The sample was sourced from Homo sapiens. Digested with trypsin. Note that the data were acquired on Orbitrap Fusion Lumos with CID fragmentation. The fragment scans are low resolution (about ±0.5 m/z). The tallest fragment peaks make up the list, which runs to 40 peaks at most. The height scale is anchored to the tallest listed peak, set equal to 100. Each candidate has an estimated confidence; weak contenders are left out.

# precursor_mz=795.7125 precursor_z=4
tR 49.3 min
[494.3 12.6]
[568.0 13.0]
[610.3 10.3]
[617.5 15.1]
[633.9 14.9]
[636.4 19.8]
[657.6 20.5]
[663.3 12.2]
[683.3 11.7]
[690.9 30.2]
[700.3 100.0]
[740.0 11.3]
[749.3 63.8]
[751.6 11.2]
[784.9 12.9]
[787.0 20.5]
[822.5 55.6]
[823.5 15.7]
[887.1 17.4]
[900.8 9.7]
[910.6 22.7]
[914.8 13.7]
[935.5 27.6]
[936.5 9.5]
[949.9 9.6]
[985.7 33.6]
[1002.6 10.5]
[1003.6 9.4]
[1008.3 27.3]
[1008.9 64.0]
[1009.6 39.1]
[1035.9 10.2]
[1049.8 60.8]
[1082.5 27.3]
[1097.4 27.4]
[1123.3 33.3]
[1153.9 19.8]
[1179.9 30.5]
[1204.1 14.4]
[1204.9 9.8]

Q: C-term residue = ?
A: R, that is, arginine.

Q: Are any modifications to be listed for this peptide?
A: Yes, it carries a TMT 6/10/11-plex tag on the N-terminus and a TMT 6/10/11-plex tag on K1.

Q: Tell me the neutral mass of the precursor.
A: 3178.821 Da. Working: subtract the proton mass 1.00728 from the m/z, then multiply by 4.

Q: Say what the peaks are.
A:
- b5++, 494.3
- b6++, 568.0
- b12+++, 610.3
- b7++, 617.5
- b13+++, 633.9
- y5, 636.4
- b14+++, 657.6
- b15+++, 700.3
- b16+++, 749.3
- b17+++, 787.0
- y6, 822.5
- y6 isotope, 823.5
- b19+++, 887.1
- b12++, 914.8
- y7, 935.5
- y7 isotope, 936.5
- b14++, 985.7
- b15++, 1049.8
- y8, 1082.5
- y18++, 1097.4
- b16++, 1123.3
- y19++, 1153.9
- b17++, 1179.9
- y20++, 1204.1

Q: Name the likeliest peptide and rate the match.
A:
1) (tmt)-K(tmt)GETIFVERPLVAAQFLWNALYR (0.99)

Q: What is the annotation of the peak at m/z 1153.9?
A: The peak at m/z 1153.9 comes from y19++, that is, the last 19 residues (IFVERPLVAAQFLWNALYR), charge 2+.

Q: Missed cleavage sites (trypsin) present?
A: After K1; 1 in total.